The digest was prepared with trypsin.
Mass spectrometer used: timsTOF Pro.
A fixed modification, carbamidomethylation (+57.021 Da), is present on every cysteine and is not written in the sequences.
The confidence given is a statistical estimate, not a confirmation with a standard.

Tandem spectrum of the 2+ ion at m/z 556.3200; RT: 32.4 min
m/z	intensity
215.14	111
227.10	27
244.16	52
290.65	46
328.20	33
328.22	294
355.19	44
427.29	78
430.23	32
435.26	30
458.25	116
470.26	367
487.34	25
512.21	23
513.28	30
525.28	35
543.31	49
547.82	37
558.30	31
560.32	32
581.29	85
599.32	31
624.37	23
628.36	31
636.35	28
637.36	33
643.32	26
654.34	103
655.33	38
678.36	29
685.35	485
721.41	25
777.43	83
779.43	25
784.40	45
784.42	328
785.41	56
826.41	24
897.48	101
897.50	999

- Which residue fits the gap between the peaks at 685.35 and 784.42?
  The distance between the peaks is 99.07, which fits the residue mass of valine (V), 99.07.

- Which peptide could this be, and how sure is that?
  TILVSQPEPK [99%]

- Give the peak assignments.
  897.50 y8, 685.35 y6, 470.26 y4, 784.42 y7, 328.22 b3, 215.14 b2, 581.29 y5-NH3, 427.29 b4, 244.16 y2, 290.65 y5-H2O++, 355.19 y3-H2O, 547.82 prec-NH3++, 227.10 internal PE, 721.41 b7-H2O, 624.37 b6-H2O

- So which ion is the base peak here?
  The ion y8 gives the peak at m/z 897.50; it corresponds to the last 8 residues (LVSQPEPK), charge 1+.